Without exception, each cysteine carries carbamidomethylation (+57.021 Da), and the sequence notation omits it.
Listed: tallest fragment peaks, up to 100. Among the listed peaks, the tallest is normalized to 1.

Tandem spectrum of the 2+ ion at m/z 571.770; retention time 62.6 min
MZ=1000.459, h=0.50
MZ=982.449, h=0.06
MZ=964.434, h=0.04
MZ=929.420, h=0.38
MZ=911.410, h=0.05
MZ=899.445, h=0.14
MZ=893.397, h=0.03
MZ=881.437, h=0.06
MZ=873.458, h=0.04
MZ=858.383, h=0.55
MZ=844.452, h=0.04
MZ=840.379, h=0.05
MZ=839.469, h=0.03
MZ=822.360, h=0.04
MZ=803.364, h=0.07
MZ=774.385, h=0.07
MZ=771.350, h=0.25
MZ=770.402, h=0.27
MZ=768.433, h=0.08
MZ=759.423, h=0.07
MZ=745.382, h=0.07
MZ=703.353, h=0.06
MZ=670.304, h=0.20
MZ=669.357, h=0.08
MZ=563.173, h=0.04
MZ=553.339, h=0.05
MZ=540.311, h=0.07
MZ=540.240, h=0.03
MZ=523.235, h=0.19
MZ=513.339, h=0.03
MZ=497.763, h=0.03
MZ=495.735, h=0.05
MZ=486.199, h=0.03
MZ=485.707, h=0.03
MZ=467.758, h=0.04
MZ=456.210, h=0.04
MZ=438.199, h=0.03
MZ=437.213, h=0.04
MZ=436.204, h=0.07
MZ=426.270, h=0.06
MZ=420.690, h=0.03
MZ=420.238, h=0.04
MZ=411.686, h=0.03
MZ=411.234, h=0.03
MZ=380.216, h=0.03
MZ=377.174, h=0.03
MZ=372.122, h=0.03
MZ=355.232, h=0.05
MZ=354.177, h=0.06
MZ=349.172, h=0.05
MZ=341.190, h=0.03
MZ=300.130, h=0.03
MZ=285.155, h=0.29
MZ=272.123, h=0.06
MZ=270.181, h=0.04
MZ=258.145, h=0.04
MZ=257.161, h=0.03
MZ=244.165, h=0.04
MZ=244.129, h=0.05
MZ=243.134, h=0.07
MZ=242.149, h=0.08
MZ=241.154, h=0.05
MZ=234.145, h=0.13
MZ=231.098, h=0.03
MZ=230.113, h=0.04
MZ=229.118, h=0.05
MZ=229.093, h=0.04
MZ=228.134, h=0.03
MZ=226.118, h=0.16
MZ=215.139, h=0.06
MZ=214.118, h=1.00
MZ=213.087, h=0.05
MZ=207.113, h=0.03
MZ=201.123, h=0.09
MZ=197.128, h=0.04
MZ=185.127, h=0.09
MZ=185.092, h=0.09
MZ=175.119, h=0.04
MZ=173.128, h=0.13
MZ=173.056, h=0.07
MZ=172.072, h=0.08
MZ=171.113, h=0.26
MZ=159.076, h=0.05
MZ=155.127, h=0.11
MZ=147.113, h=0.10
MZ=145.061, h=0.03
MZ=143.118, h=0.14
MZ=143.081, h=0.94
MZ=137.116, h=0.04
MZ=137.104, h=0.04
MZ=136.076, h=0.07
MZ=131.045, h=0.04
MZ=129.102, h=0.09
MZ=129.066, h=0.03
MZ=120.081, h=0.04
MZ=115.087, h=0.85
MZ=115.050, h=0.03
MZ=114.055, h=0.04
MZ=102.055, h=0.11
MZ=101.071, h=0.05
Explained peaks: 147.113 y1 +K; 234.145 y2 +S; 349.172 y3 +D; 436.204 y4 +S; 523.235 y5 +S; 670.304 y6 +F; 771.350 y7 +T; 858.383 y8 +S; 929.420 y9 +A; 1000.459 y10 +A; 143.081 b1 +(carb)-V; 214.118 b2 +A; 285.155 b3 +A; 129.102 y1-H2O; 377.174 y7-H2O^2+; 840.379 y8-H2O; 420.690 y8-H2O^2+; 911.410 y9-H2O; 456.210 y9-H2O^2+; 982.449 y10-H2O; 354.177 b4-H2O; 115.087 a1; 257.161 a3; 159.076 AS internal; 230.113 AAS internal; 120.081 immonium F
Candidate sequences:
1. (carb)-VAASTFSSDSK: 99%
Molecular formula: C47H75N13O20 | Calculated mass: 1141.5251 Da | Share of listed intensity explained: 58% | Taxon: Homo sapiens

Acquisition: Sample species: Homo sapiens. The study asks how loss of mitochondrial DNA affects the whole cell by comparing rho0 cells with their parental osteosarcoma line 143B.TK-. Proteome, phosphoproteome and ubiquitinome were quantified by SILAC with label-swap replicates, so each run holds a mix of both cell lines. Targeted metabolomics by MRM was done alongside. Recorded for this sample: material: cells; strain: 143B.TK- and its rho0 derivative (mixed); method: SILAC labelling, Q Exactive; silac mix: rho0 cells versus parental 143B.TK- cells. The protease here was trypsin. Fragmentation used: HCD.